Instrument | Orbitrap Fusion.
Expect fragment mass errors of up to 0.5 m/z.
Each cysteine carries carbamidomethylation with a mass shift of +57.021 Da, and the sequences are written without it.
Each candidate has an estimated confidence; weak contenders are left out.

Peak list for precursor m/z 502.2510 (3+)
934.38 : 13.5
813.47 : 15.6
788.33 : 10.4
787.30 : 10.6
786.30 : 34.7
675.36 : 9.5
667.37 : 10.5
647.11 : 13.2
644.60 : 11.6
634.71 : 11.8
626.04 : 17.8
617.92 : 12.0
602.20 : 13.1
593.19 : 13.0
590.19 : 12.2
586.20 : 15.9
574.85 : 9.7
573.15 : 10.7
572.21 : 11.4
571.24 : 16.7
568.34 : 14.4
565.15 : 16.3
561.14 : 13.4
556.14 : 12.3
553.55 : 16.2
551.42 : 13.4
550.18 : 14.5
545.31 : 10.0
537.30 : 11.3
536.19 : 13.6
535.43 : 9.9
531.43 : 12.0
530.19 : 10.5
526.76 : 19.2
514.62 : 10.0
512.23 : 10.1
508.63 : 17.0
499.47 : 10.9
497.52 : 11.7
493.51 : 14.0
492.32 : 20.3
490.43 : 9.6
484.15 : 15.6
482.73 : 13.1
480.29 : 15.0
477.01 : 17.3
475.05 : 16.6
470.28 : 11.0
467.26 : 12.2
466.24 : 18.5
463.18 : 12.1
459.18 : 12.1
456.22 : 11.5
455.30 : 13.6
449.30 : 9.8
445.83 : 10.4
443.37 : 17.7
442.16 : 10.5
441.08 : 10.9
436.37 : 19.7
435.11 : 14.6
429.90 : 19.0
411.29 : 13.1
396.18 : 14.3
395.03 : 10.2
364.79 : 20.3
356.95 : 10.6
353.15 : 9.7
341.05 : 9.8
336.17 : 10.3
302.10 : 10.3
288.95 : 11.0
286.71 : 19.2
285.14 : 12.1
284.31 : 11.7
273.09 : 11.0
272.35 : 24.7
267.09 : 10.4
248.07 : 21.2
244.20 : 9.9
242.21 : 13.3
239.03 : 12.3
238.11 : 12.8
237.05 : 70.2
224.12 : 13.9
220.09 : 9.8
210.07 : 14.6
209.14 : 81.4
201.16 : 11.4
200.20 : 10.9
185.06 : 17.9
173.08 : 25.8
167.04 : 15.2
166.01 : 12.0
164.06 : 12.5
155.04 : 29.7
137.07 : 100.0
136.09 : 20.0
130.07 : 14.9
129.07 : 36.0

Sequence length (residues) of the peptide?
13 residues in total.

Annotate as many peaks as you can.
155.04 is y1, 571.24 is y5, 786.30 is y7, 586.20 is y10^2, 634.71 is y11^2, 237.05 is b2, 435.11 is b4, 934.38 is b8, 137.07 is y1-H2O, 224.12 is y2-H2O, 209.14 is a2, 787.30 is y7 13C

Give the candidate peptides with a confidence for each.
{"HVPTHFSQQNSSK[Label:13C(6)15N(2)]": "99%"}

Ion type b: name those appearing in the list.
b2, b4 and b8.